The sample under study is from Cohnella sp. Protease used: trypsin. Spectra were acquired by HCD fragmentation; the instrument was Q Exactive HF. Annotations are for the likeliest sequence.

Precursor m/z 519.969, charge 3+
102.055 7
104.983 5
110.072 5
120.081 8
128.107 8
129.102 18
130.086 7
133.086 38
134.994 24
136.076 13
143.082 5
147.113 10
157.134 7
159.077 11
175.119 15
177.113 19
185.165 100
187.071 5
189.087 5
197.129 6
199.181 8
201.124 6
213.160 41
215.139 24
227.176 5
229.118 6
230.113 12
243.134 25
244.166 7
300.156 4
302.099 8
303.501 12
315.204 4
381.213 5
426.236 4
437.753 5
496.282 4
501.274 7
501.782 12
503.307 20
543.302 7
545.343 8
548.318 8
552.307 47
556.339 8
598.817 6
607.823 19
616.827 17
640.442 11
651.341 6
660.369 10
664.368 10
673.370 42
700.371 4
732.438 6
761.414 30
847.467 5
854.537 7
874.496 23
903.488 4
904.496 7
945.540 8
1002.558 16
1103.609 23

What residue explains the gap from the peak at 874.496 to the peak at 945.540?
It works out to 71.044, which fits alanine (A) (residue mass 71.037).

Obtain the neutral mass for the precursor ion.
1556.885 Da. Working: subtract the proton mass 1.00728 from the m/z, then multiply by 3.

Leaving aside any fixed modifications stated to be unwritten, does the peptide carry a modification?
Negative.

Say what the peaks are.
mz,ion
175.119,y1 +R
545.343,y4 +ELK
660.369,y5 +D
761.414,y6 +T
381.213,y6++
874.496,y7 +L
437.753,y7++
945.540,y8 +A
1002.558,y9 +G
501.782,y9++
1103.609,y10 +T
552.307,y10++
616.827,y11++ +E
673.370,y12++ +L
213.160,b2 +VI
556.339,b5 +LET
543.302,y10-H2O++
607.823,y11-H2O++
664.368,y12-H2O++
185.165,a2
159.077,internal TG
197.129,internal LT-H2O
199.181,internal IL-CO
215.139,internal LT
227.176,internal IL
230.113,internal TGA
243.134,internal LE
102.055,imm E

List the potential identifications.
VILETGALTDELKR
How sure: confident
Likely also present: DADVLLVAPK (2+, m/z 520.80): y1 147.113, b2 187.071, y2 244.166, b3 302.099, y3 315.204, y6 640.442, y8 854.537